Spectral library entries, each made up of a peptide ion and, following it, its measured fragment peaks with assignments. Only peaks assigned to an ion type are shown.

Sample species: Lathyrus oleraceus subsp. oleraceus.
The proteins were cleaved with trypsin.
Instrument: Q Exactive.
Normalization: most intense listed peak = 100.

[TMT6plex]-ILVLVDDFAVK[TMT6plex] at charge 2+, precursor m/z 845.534
x=230.170 ab=100 id=tag ion / x=456.338 ab=59 id=b2 / x=343.254 ab=47 id=b1 / x=376.275 ab=43 id=y1 / x=555.407 ab=40 id=b3 / x=315.259 ab=31 id=a1 / x=668.489 ab=24 id=b4 / x=475.344 ab=18 id=y2 / x=693.448 ab=15 id=y4 / x=997.611 ab=10 id=b7 /
x=120.081 ab=10 id=imm. F / x=546.381 ab=9 id=y3 / x=808.475 ab=9 id=y5 / x=923.502 ab=7 id=y6 / x=882.585 ab=5 id=b6 / x=767.563 ab=5 id=b5 / x=1135.661 ab=5 id=y8 / x=527.412 ab=5 id=a3 / x=428.345 ab=4 id=a2 / x=378.128 ab=3 id=internal-DDF /
x=1022.572 ab=3 id=y7 / x=443.214 ab=3 id=internal-LVDD
Estimated confidence: almost certain

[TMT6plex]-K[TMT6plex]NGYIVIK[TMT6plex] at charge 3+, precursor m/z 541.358
x=893.562 ab=100 id=a4 / x=921.553 ab=75 id=b4 / x=230.170 ab=49 id=tag ion / x=1034.638 ab=48 id=b5 / x=1006.646 ab=31 id=a5 / x=1622.061 ab=30 id=parent / x=376.276 ab=29 id=y1 / x=489.361 ab=26 id=y2 / x=1133.710 ab=25 id=b6 / x=758.493 ab=25 id=b3 /
x=588.428 ab=23 id=y3 / x=730.496 ab=11 id=a3 / x=701.517 ab=9 id=y4 / x=559.433 ab=8 id=a1 / x=136.076 ab=5 id=imm. Y / x=587.427 ab=4 id=b1 / x=701.470 ab=4 id=b2 / x=335.135 ab=3 id=internal-NGY / x=509.312 ab=3 id=b5-NH3++ / x=294.218 ab=2 id=b1++
Estimated confidence: almost certain